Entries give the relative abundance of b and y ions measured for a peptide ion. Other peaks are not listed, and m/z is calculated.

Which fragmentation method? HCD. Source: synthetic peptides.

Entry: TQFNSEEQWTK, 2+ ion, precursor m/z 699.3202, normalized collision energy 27
147.11 : 60 [y1]
230.11 : 999 [b2]
248.16 : 120 [y2]
377.18 : 130 [b3]
434.24 : 130 [y3]
491.22 : 30 [b4]
562.30 : 80 [y4]
578.26 : 20 [b5]
584.77 : 30 [y9++]
648.80 : 20 [y10++]
691.34 : 140 [y5]
707.30 : 10 [b6]
820.38 : 100 [y6]
836.34 : 10 [b7]
907.42 : 240 [y7]
1021.46 : 340 [y8]
1168.53 : 939 [y9]

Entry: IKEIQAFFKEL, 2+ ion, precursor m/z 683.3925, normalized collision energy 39
132.10 : 230 [y1]
242.19 : 599 [b2]
261.14 : 50 [y2]
371.23 : 999 [b3]
389.24 : 719 [y3]
484.31 : 80 [b4]
536.31 : 270 [y4]
612.37 : 40 [b5]
617.85 : 20 [b10++]
626.85 : 40 [y10++]
754.41 : 90 [y6]
830.48 : 110 [b7]
882.47 : 70 [y7]
977.55 : 80 [b8]
995.56 : 60 [y8]
1124.60 : 90 [y9]
1252.69 : 30 [y10]

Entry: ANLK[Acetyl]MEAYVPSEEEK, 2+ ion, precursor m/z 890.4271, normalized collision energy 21
186.09 : 30 [b2]
299.17 : 70 [b3]
405.20 : 20 [y3]
469.28 : 240 [b4]
600.32 : 140 [b5]
718.33 : 999 [y6]
729.36 : 100 [b6]
741.35 : 130 [y12++]
797.89 : 190 [y13++]
800.40 : 130 [b7]
817.39 : 300 [y7]
963.46 : 200 [b8]
980.46 : 270 [y8]
1051.49 : 230 [y9]
1062.53 : 430 [b9]
1180.54 : 350 [y10]
1311.58 : 390 [y11]
1481.68 : 60 [y12]

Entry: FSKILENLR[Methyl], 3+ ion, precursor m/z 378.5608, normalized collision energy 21
189.13 : 70 [y1]
208.63 : 10 [y3++]
235.11 : 40 [b2]
295.19 : 20 [b5++]
302.22 : 110 [y2]
329.70 : 20 [y5++]
359.71 : 40 [b6++]
363.20 : 30 [b3]
416.26 : 310 [y3]
450.29 : 210 [y7++]
476.29 : 100 [b4]
493.80 : 999 [y8++]
545.30 : 220 [y4]
589.37 : 50 [b5]
658.39 : 170 [y5]
718.41 : 30 [b6]
771.47 : 160 [y6]

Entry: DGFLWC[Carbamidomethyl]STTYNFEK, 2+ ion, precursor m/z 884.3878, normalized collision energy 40
147.11 : 200 [y1]
173.06 : 120 [b2]
276.16 : 170 [y2]
320.12 : 999 [b3]
423.22 : 300 [y3]
433.21 : 110 [b4]
537.27 : 330 [y4]
619.29 : 90 [b5]
700.33 : 180 [y5]
801.38 : 120 [y6]
902.43 : 70 [y7]
989.46 : 140 [y8]
1149.49 : 100 [y9]
1335.57 : 30 [y10]

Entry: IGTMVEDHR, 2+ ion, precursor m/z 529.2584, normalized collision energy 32
171.11 : 190 [b2]
175.12 : 180 [y1]
272.16 : 280 [b3]
312.18 : 999 [y2]
328.16 : 90 [y5++]
393.68 : 180 [y6++]
403.20 : 30 [b4]
427.20 : 110 [y3]
444.21 : 210 [y7++]
472.72 : 350 [y8++]
556.25 : 529 [y4]
655.32 : 749 [y5]
786.36 : 380 [y6]
887.40 : 180 [y7]
944.43 : 579 [y8]

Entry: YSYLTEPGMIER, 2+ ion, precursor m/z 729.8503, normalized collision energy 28
175.12 : 50 [y1]
251.10 : 140 [b2]
351.68 : 20 [y6++]
414.17 : 160 [b3]
417.25 : 20 [y3]
527.25 : 40 [b4]
604.80 : 30 [y10++]
605.31 : 20 [y5]
628.30 : 10 [b5]
702.36 : 999 [y6]
757.34 : 20 [b6]
831.40 : 290 [y7]
932.45 : 779 [y8]
1045.53 : 290 [y9]
1208.60 : 80 [y10]
1295.63 : 40 [y11]

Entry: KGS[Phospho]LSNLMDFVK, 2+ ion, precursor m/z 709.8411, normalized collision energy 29
147.11 : 999 [y1]
186.12 : 380 [b2]
246.18 : 420 [y2]
353.12 : 140 [b3]
393.25 : 649 [y3]
508.28 : 290 [y4]
513.72 : 120 [b9++]
639.32 : 230 [y5]
667.28 : 100 [b6]
752.40 : 130 [y6]
780.37 : 270 [b7]
866.44 : 230 [y7]
911.41 : 140 [b8]
953.48 : 460 [y8]
1026.43 : 749 [b9]
1066.56 : 260 [y9]
1173.50 : 460 [b10]
1233.56 : 90 [y10]
1272.57 : 280 [b11]
1290.58 : 110 [y11]